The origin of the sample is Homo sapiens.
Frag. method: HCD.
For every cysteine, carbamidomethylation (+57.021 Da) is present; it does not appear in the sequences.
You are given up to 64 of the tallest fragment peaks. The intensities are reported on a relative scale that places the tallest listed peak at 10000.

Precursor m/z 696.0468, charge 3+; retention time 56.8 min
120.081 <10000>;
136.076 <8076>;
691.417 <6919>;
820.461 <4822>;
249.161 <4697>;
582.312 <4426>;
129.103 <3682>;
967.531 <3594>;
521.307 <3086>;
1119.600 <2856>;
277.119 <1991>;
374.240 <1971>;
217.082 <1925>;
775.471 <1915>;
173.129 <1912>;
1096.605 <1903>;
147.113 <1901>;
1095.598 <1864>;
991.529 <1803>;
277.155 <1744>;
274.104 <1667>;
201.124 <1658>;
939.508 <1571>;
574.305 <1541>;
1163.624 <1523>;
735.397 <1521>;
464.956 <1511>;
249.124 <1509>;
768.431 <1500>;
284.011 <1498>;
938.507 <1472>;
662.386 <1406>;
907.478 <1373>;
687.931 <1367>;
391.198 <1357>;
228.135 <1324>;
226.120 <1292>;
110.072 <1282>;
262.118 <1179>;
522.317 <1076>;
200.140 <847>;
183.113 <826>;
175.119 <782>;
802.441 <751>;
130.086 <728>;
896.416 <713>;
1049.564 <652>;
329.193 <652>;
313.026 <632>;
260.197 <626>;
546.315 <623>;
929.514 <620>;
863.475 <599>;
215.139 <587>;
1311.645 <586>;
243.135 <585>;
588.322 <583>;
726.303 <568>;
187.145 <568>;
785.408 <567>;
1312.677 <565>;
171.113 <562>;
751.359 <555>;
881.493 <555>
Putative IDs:
1) KKLEYISEGAFEGLFNLK (very strong, 99%)
Modified residues: none
Monoisotopic mass: 2085.1146 Da
Precursor mass error: +1.9 ppm
Explained intensity: 71%
Bond coverage: 11 of 17
Protein match: Leucine-rich repeat-containing protein 4 (LRRC4, Q9HBW1)
Organism: Homo sapiens
Assigned peaks: 147.113 (y1); 260.197 (y2); 374.240 (y3); 521.307 (y4); 691.417 (y6); 820.461 (y7); 967.531 (y8); 1095.598 (y10); 1311.645 (y12); 129.103 (b2^2+); 662.386 (b5); 775.471 (b6); 991.529 (b8); 1119.600 (b10); 130.086 (y1-NH3); 802.441 (y7-H2O); 785.408 (y14-H2O^2+); 171.113 (internal GL); 173.129 (internal IS-CO); 183.113 (internal IS-H2O); 200.140 (internal NL-CO); 201.124 (internal IS); 215.139 (internal LE-CO); 217.082 (internal SE); 228.135 (internal NL); 243.135 (internal LE); 249.124 (internal FE-CO); 249.161 (internal YI-CO); 262.118 (internal FN); 274.104 (internal SEG); 277.119 (internal FE); 277.155 (internal YI); 120.081 (F immonium); 136.076 (Y immonium); 1096.605 (y10 isotope)